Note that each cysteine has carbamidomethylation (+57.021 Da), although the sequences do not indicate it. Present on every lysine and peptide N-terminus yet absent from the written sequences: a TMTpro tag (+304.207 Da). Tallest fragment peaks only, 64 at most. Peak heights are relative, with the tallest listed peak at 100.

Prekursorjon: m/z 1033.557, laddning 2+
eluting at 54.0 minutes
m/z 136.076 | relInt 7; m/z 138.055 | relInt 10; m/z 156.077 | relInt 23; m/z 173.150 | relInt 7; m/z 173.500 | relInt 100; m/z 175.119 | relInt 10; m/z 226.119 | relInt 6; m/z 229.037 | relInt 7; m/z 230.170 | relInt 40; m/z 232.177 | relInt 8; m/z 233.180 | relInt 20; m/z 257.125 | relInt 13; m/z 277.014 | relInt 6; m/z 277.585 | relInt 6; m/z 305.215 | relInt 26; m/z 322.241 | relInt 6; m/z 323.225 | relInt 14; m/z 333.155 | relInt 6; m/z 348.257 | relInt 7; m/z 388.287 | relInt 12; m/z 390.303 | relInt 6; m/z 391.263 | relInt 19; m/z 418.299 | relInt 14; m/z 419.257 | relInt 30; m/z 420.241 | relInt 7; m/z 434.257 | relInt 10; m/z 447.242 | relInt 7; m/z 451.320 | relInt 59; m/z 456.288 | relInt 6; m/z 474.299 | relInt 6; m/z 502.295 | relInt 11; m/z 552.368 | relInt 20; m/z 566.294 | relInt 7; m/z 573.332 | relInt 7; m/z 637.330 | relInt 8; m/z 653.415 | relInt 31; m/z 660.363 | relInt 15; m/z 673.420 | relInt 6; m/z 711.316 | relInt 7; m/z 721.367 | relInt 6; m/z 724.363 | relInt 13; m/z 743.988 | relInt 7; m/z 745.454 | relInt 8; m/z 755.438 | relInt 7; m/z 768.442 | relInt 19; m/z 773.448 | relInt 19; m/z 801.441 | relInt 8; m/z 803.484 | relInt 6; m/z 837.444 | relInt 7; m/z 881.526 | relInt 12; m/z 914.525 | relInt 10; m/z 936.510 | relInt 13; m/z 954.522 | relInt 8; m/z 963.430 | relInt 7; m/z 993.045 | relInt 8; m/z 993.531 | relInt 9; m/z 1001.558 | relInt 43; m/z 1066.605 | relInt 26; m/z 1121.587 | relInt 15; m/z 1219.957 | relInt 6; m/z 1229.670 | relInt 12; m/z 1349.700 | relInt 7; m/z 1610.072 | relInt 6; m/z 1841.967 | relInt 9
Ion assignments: 451.320 (y1) | 552.368 (y2) | 653.415 (y3) | 768.442 (y4) | 881.526 (y5) | 1066.605 (y7) | 1229.670 (y8) | 419.257 (b1) | 566.294 (b2) | 637.330 (b3) | 724.363 (b4) | 837.444 (b5) | 502.295 (b2-CH4SO) | 573.332 (b3-CH4SO) | 660.363 (b4-CH4SO) | 773.448 (b5-CH4SO) | 936.510 (b6-CH4SO) | 993.531 (b7-CH4SO) | 1121.587 (b8-CH4SO) | 1349.700 (b10-CH4SO) | 391.263 (a1) | 1001.558 (parent-CH4SO++) | 136.076 (Y immonium) | 305.215 (tag ion)
Top hit: NM(ox)ASLYGQLDTTK [99%]
Modified residues: oxidation on M2; Backbone bonds with an ion: 11 of 12; Neutral mass: 2065.099 Da; Residues the ladder does not order: G7-Q8

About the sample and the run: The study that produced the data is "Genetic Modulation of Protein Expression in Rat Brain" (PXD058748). Species of origin: Rattus norvegicus. Sample conditions: material: whole brain. The digest was prepared with trypsin. The peptide ions were fragmented by HCD; the mass spectrometer was Orbitrap Fusion.